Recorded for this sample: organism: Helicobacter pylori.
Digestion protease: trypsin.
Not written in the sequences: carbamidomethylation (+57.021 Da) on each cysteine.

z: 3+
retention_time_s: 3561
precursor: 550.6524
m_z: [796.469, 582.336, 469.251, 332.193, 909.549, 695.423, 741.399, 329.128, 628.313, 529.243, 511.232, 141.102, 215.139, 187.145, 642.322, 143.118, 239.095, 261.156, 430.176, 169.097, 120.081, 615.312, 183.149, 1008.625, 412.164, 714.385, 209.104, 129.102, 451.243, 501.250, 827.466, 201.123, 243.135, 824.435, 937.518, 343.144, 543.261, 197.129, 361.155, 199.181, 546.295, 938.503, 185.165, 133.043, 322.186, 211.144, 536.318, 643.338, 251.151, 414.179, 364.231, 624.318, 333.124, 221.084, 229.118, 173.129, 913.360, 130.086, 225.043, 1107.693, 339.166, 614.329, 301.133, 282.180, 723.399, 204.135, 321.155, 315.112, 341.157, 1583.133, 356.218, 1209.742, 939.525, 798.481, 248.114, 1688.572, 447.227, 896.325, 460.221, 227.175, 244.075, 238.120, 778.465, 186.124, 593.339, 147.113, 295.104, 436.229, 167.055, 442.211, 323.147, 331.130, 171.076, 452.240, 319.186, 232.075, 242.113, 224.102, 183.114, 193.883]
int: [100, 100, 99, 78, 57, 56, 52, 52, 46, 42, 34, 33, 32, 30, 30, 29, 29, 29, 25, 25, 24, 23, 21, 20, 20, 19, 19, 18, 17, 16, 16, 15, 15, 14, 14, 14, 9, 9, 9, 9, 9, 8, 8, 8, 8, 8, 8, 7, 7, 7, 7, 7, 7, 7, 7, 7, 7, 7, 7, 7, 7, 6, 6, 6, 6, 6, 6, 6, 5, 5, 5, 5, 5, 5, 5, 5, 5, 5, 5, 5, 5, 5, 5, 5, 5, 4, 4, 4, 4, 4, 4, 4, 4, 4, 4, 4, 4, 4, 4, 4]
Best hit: IPACTVVLTILHAGGK [99%]
Modified residues: only the fixed ones | Molecular formula: C74H128N20O20S | Calculated mass: 1648.9334 Da | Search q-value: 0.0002 | Protein's organism: Helicobacter pylori
Annotated peaks: y1-H2O (129.102) | y1-NH3 (130.086) | immonium C(cam) (133.043) | int(PA-CO) (141.102) | y1 (147.113) | int(PA) (169.097) | int(TV-CO) (173.129) | int(TV-H2O) (183.114) | a2 (183.149) | y2-H2O (186.124) | int(LT-CO) (187.145) | int(LT-H2O) (197.129) | int(IL-CO) (199.181) | int(TV) (201.123) | y2 (204.135) | int(HA) (209.104) | b2 (211.144) | int(LT) (215.139) | int(IL) (227.175) | int(AC) (232.075) | int(LH) (251.151) | y3 (261.156) | b3 (282.180) | int(ACT-H2O) (315.112) | int(LHA) (322.186) | int(HAGG) (323.147) | int(PAC) (329.128) | y4 (332.193) | int(ACT) (333.124) | int(CTV-H2O) (343.144) | int(CTV) (361.155) | int(ILH) (364.231) | int(PACT) (430.176) | b4 (442.211) | int(CTVV) (460.221) | y5 (469.251) | int(PACTV) (529.243) | b5 (543.261) | y6 (582.336) | a6 (614.329) | b6-H2O (624.318) | int(PACTVV) (628.313) | b6 (642.322) | y7 (695.423) | b7-H2O (723.399) | b7 (741.399) | y8-H2O (778.465) | y8 (796.469) | y9 (909.549) | b9-H2O (937.518) | y10 (1008.625) | y11 (1107.693)